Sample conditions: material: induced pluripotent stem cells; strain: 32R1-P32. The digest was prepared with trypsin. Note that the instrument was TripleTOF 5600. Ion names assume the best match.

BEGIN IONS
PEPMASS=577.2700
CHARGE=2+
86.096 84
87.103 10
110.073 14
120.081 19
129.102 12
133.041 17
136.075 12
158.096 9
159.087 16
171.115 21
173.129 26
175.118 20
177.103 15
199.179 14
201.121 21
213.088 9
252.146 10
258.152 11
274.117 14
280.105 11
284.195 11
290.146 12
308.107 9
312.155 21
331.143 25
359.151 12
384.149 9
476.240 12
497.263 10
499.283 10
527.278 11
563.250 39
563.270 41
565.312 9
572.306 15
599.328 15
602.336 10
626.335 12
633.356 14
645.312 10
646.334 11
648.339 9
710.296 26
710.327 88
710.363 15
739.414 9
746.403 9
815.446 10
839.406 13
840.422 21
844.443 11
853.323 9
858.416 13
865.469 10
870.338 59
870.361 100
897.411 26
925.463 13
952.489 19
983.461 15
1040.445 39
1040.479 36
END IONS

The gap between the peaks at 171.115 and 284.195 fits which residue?
Spacing 113.080 -> leucine or isoleucine (L/I), residue mass 113.084.

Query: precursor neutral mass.
Computed: 1152.525 Da. Method: (m/z − 1.00728) × 2.

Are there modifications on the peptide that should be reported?
Yes. The peptide carries the following: carbamidomethylation on C4.

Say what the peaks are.
175.118 y1 +R | 290.146 y2 +D | 563.250 y4 +SW | 710.327 y5 +F | 870.361 y6 +C(cam) | 1040.445 y8 +GL | 171.115 b2 +LG | 284.195 b3 +L | 853.323 y6-NH3 | 331.143 internal GLC(cam) | 86.096 immonium L/I | 120.081 immonium F

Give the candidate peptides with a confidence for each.
1) LGLC(cam)FSWDR	99%

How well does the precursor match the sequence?
We calculate m/z 577.2766, so the error is -11.4 ppm.

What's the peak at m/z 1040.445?
At m/z 1040.445: y8, corresponding to the last 8 residues (GLCFSWDR), charge 1+.